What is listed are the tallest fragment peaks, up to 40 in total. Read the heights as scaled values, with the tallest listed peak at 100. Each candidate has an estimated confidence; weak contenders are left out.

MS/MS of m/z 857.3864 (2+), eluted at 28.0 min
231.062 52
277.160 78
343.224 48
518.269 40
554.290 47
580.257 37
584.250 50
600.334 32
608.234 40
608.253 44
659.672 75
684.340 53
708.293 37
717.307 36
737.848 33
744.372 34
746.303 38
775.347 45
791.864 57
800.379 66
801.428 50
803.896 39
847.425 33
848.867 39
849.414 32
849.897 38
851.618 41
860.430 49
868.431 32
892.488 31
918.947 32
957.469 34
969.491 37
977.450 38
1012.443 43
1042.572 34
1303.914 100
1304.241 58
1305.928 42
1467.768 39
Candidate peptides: {"MSQNFHTSYAETLGK": "probable, 90%"}
PTMs: none
Cleavages seen: 6 of 14
Protein: Microtubule-actin cross-linking factor 1, isoforms 1/2/3/4/5 (MACF1, Q9UPN3)
Protein positions: 646-660
Stretches of unproven order: S2-Q3, N4-F5, S8-A10, E11-K15
Interpreted peaks:
ion	m/z
a5	580.257
b10(2+)	584.250
y6-H2O	600.334
b5	608.253
y12(2+)	684.340
b14-H2O(2+)	775.347
y14(2+)	791.864
y8	868.431
y9	969.491

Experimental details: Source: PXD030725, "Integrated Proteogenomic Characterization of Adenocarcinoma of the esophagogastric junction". The biological material was derived from Homo sapiens. Conditions of this sample: material: esophagogastric junction tissue. The protein sample was treated with trypsin for digestion. Instrument of acquisition: autoflex.